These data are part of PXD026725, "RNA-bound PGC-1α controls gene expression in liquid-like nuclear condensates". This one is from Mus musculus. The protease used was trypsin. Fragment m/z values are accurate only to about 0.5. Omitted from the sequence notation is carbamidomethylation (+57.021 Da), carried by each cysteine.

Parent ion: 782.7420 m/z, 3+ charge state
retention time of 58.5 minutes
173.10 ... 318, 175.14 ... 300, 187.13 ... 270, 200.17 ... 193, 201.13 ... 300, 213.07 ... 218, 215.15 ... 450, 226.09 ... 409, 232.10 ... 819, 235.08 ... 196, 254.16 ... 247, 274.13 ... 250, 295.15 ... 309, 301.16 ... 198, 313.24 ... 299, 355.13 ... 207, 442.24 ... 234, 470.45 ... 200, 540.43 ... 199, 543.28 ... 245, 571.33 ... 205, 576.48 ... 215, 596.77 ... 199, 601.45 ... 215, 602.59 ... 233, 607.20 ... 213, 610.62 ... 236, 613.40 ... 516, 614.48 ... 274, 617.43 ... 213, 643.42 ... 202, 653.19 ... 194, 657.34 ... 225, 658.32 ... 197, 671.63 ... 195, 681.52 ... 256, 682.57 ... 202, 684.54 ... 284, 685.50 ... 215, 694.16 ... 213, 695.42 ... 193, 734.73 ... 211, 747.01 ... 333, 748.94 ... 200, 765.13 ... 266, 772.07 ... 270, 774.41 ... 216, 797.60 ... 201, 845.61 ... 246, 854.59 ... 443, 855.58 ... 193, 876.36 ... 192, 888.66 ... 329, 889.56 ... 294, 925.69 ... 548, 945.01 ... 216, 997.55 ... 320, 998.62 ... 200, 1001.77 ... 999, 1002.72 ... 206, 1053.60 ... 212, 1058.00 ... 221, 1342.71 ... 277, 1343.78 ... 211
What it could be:
* ACIPQSFTVDSSKAGLAPLEVR	99%
Formula: C102H168N28O33S
Precursor mass error: -0.3 ppm
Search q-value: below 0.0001
Species: Mus musculus
Peak annotations:
173.10 ... 318 [b3(2+)], 175.14 ... 300 [y1], 187.13 ... 270 [?], 200.17 ... 193 [?], 201.13 ... 300 [?], 213.07 ... 218 [?], 215.15 ... 450 [?], 226.09 ... 409 [?], 232.10 ... 819 [b2], 235.08 ... 196 [?], 254.16 ... 247 [?], 274.13 ... 250 [y2], 295.15 ... 309 [?], 301.16 ... 198 [?], 313.24 ... 299 [?], 355.13 ... 207 [?], 442.24 ... 234 [b4], 470.45 ... 200 [?], 540.43 ... 199 [?], 543.28 ... 245 [?], 571.33 ... 205 [y11(2+)], 576.48 ... 215 [?], 596.77 ... 199 [?], 601.45 ... 215 [?], 602.59 ... 233 [?], 607.20 ... 213 [?], 610.62 ... 236 [?], 613.40 ... 516 [y5], 614.48 ... 274 [?], 617.43 ... 213 [?], 643.42 ... 202 [?], 653.19 ... 194 [?], 657.34 ... 225 [b6], 658.32 ... 197 [?], 671.63 ... 195 [?], 681.52 ... 256 [?], 682.57 ... 202 [?], 684.54 ... 284 [y6], 685.50 ... 215 [?], 694.16 ... 213 [?], 695.42 ... 193 [?], 734.73 ... 211 [?], 747.01 ... 333 [b14(2+)], 748.94 ... 200 [?], 765.13 ... 266 [?], 772.07 ... 270 [y15(2+)], 774.41 ... 216 [?], 797.60 ... 201 [y7], 845.61 ... 246 [y16(2+)], 854.59 ... 443 [y8], 855.58 ... 193 [y8 13C], 876.36 ... 192 [?], 888.66 ... 329 [?], 889.56 ... 294 [?], 925.69 ... 548 [y9], 945.01 ... 216 [?], 997.55 ... 320 [?], 998.62 ... 200 [?], 1001.77 ... 999 [y19(2+)], 1002.72 ... 206 [?], 1053.60 ... 212 [y10], 1058.00 ... 221 [y20(2+)], 1342.71 ... 277 [y13], 1343.78 ... 211 [y13 13C]